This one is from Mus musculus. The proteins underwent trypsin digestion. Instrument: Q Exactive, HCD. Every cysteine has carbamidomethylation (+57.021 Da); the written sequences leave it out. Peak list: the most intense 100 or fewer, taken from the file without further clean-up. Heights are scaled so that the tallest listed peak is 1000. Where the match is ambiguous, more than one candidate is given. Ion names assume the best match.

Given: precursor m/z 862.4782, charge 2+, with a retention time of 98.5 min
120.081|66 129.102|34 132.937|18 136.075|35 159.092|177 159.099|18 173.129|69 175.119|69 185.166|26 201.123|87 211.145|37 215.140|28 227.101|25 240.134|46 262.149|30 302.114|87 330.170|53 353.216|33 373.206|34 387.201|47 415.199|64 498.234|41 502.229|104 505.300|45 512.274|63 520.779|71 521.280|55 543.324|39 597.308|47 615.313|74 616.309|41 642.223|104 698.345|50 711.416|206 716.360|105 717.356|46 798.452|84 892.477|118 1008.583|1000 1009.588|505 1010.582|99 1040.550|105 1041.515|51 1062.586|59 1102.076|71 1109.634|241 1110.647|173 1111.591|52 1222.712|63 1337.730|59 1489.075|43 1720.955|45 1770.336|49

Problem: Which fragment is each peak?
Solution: 159.092 -> Imm-W, 173.129 -> a2, 175.119 -> y1, 201.123 -> b2, 211.145 -> internal PL, 215.140 -> internal LT, 262.149 -> y2, 302.114 -> internal WD, 353.216 -> internal APLA, 387.201 -> b3, 415.199 -> internal LWD, 502.229 -> b4, 543.324 -> y5, 597.308 -> b5-H2O, 615.313 -> b5, 698.345 -> b6-H2O, 711.416 -> y7, 716.360 -> b6, 798.452 -> y8, 1008.583 -> y10, 1009.588 -> y10 isotope, 1010.582 -> y10 2nd isotope, 1109.634 -> y11, 1110.647 -> y11 isotope, 1222.712 -> y12, 1337.730 -> y13

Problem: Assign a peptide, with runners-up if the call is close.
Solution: SLWDLTPLSPAPLASR
Conf.: 99%
Other contenders: none found

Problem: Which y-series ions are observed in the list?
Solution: y1, y2, y5, y7, y8, y10, y11, y12 and y13.

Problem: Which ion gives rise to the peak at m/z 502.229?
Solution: Peak at m/z 502.229, assigned b4: the first 4 residues (SLWD), charge 1+.

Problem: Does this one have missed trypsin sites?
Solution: There are none.

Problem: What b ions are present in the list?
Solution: b2, b3, b4, b5 and b6.